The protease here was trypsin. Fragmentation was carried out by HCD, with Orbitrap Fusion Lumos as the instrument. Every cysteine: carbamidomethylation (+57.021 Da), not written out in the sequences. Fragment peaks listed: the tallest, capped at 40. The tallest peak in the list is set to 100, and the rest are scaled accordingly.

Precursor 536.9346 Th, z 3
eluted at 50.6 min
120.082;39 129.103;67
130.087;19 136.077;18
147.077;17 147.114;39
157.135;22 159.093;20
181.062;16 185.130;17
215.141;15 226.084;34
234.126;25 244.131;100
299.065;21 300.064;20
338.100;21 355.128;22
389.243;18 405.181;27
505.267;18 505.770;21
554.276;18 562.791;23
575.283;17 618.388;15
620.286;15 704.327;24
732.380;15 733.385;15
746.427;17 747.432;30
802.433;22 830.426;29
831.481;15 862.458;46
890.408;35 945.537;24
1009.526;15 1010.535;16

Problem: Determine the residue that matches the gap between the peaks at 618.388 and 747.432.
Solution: Observed difference: 129.044. Matching residue: glutamate (E). Residue mass: 129.043.

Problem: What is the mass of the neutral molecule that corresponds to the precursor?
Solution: 1607.782 Da, found by subtracting 1.00728 from the m/z and multiplying the difference by 3.

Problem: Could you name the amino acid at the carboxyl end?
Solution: K = lysine.

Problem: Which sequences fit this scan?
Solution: ENELNFDETKLEK
ID confidence: confident

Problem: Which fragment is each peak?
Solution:
imm(F)	120.082
y1-H2O	129.103
y1-NH3	130.087
y1	147.114
b2-H2O	226.084
b3-H2O	355.128
y3	389.243
y8^2	505.267
y8^2+i	505.770
y5	618.388
y6	747.432
y7	862.458
y8	1009.526
y8+i	1010.535

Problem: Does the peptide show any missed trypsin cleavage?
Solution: 1 missed: after K10.

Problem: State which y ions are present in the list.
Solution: y1, y3, y5, y6, y7 and y8.